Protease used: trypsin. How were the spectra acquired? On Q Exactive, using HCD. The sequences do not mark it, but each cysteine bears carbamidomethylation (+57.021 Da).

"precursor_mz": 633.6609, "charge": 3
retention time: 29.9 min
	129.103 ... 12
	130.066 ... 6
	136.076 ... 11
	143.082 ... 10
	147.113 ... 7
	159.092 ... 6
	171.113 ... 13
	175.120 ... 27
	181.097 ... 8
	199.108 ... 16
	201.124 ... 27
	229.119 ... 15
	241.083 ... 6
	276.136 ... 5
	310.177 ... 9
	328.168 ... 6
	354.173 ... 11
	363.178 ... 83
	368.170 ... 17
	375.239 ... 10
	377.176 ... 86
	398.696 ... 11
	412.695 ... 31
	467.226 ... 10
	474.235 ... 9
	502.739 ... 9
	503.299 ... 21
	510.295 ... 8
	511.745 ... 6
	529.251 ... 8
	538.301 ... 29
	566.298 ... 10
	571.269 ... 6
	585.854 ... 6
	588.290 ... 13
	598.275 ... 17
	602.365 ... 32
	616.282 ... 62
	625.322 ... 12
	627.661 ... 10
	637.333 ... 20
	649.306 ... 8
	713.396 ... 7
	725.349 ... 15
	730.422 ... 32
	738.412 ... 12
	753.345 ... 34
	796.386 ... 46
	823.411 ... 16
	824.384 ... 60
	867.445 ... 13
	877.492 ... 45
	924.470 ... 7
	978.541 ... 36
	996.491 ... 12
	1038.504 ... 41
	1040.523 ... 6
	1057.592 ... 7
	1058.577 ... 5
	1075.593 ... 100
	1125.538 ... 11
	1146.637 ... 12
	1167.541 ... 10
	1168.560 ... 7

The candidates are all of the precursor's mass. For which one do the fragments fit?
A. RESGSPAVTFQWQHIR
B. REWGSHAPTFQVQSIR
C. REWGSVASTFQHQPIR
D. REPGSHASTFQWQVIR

Option B, REWGSHAPTFQVQSIR.

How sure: 0.99
Identified fragments: 175.12 (y1 +R), 375.24 (y3 +SI), 503.30 (y4 +Q), 602.37 (y5 +V), 730.42 (y6 +Q), 877.49 (y7 +F), 978.54 (y8 +T), 1075.59 (y9 +P), 538.30 (y9²⁺), 1146.64 (y10 +A), 529.25 (b4), 616.28 (b5 +S), 753.35 (b6 +H), 377.18 (b6²⁺), 824.38 (b7 +A), 412.70 (b7²⁺), 511.75 (b9²⁺ +PT), 649.31 (b11²⁺ +FQ), 713.40 (y6-NH3), 1057.59 (y9-H2O), 598.28 (b5-H2O), 368.17 (b6-H2O²⁺), 502.74 (b9-H2O²⁺), 588.29 (a5), 725.35 (a6), 796.39 (a7), 627.66 (precursor-H2O³⁺), 171.11 (internal PT-CO), 181.10 (internal PT-H2O), 199.11 (internal PT), 201.12 (internal SI), 276.14 (internal FQ), 474.24 (internal PTFQ), 159.09 (imm(W))